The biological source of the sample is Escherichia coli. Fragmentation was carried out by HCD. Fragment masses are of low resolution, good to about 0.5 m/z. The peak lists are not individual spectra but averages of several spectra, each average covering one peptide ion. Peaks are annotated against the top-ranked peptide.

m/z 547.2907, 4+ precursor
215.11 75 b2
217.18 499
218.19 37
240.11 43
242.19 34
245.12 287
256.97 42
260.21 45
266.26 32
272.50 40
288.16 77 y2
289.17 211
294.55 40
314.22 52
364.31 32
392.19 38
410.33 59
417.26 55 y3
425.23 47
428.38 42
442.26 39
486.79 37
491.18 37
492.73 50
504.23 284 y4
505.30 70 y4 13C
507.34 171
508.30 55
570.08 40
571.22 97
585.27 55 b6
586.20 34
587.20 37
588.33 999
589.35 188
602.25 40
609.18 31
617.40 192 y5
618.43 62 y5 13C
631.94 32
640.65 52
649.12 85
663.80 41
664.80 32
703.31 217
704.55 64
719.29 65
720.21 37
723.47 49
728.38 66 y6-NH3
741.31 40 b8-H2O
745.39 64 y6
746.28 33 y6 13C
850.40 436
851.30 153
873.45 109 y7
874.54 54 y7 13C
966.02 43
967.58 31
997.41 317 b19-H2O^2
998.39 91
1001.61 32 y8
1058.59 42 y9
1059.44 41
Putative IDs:
1. TLAGLESSIQQGQQQLSELR, confident
Molecular formula: C91H156N28O34
Calculated mass: 2185.1339 Da
Matched intensity: 25%
Cleavages seen: 10 of 19
Protein: Murein hydrolase activator EnvC (envC, P37690)
Protein's organism: Escherichia coli
Residues the ladder does not order: T1-L2, A3-E6, S7-Q11, L19-R20